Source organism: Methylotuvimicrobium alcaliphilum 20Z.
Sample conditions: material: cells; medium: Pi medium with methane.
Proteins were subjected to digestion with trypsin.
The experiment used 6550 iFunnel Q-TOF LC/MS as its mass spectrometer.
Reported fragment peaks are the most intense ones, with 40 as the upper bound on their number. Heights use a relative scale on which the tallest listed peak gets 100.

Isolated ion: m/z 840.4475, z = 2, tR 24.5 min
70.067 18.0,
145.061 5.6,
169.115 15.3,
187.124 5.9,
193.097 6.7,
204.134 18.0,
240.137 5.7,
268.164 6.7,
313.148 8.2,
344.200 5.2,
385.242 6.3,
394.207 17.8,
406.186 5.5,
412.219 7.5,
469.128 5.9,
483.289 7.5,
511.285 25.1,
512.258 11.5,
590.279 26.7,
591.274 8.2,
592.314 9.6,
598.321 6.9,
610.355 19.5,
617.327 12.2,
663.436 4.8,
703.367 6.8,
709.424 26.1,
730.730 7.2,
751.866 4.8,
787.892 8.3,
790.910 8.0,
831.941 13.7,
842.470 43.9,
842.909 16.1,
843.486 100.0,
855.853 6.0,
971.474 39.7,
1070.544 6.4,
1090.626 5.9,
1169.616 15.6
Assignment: VPAGSVVVPGNLPSSDGK, probability 0.99
Theoretical neutral mass: 1678.8890 Da | Error: -5.1 ppm | Cleavages seen: 9 of 17 | Protein match: 2,3,4,5-tetrahydropyridine-2,6-dicarboxylate N-succinyltransferase (dapD, G4SVH7) | Species: Methylotuvimicrobium alcaliphilum | Order not shown by the fragments: P2-A3, G4-S5, P9-N11, P13-D16, G17-K18
Fragment ions: 971.474 is y10, 590.279 is y6, 709.424 is b8, 511.285 is b6, 610.355 is b7, 204.134 is y2, 70.067 is imm(P), 394.207 is b5-H2O, 1169.616 is y12, 831.941 is prec-NH3++, 313.148 is int PAGS, 790.910 is y17++, 483.289 is a6, 412.219 is b5, 703.367 is y7, 268.164 is b3, 1070.544 is y11, 385.242 is int SVVV, 1090.626 is b12, 145.061 is int GS